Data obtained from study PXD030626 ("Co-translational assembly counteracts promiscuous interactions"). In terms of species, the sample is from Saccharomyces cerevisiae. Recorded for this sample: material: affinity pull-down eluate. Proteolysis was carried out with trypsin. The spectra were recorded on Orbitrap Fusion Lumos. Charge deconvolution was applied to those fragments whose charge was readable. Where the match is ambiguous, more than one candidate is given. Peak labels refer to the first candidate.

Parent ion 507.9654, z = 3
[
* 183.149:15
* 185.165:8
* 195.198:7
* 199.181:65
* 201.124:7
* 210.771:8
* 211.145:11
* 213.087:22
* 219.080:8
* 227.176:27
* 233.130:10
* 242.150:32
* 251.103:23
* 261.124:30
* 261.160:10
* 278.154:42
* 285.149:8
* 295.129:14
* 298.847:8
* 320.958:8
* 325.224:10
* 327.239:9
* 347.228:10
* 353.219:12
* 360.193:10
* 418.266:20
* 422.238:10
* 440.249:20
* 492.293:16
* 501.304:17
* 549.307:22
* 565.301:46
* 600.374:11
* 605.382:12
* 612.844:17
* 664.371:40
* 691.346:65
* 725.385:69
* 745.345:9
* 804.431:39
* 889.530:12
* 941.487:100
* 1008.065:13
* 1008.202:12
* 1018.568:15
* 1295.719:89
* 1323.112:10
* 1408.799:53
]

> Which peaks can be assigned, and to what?
941.487: y8
1295.719: y12
199.181: a2
691.346: y6
1408.799: y13
278.154: y2
804.431: y7
242.150: internal LAG
261.124: y2-NH3
227.176: b2
612.844: y11²⁺

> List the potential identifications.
{"ILAGLLHIGNIEMK": "99%"}

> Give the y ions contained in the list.
y2, y6, y7, y8, y11, y12 and y13.

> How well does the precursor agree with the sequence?
Calculated m/z: 507.9656; error: -0.3 ppm.